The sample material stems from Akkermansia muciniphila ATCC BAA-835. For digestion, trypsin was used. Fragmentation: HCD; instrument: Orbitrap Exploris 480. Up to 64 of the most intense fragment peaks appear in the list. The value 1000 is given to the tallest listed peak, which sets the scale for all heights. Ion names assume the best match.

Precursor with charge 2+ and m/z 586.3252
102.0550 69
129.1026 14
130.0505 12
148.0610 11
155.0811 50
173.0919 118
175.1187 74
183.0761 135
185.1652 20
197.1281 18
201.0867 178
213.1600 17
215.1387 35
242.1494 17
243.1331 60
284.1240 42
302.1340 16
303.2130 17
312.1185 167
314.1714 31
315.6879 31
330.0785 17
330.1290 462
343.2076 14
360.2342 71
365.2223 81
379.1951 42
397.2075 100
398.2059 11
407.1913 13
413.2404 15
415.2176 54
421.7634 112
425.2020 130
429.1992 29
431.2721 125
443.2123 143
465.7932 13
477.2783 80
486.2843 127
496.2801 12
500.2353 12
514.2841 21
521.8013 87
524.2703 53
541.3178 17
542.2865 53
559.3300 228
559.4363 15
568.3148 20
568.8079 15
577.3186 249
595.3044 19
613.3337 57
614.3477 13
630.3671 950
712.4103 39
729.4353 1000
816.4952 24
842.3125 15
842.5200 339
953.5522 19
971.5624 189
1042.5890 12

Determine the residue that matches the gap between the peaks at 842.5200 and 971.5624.
The spacing of 129.0424 matches glutamate (E), whose residue mass is 129.0426.

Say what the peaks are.
y1 175.1187, y2 303.2130, y3 360.2342, y4 431.2721, y5 559.3300, y6 630.3671, y6²⁺ 315.6879, y7 729.4353, y7²⁺ 365.2223, y8 842.5200, y8²⁺ 421.7634, y9 971.5624, y9²⁺ 486.2843, y10 1042.5890, y10²⁺ 521.8013, b2 201.0867, b3 330.1290, b4 443.2123, b5 542.2865, y3-NH3 343.2076, y7-NH3 712.4103, y9-H2O 953.5522, y9-H2O²⁺ 477.2783, b2-H2O 183.0761, b3-H2O 312.1185, b4-H2O 425.2020, b5-H2O 524.2703, b6-H2O 595.3044, a1 102.0550, a2 173.0919, a3 302.1340, a4 415.2176, a5 514.2841, prec-H2O²⁺ 577.3186, int. IV-CO 185.1652, int. IV 213.1600, int. EI-CO 215.1387, int. EI 243.1331, int. AEI 314.1714, int. AEIV 413.2404

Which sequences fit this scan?
1. EAEIVAQAGKR (confidence 99%)

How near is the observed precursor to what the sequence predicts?
The theoretical m/z is 586.3251, which gives an error of +0.1 ppm.

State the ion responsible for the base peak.
The annotation at m/z 729.4353 is y7, which stands for the last 7 residues (VAQAGKR), charge 1+.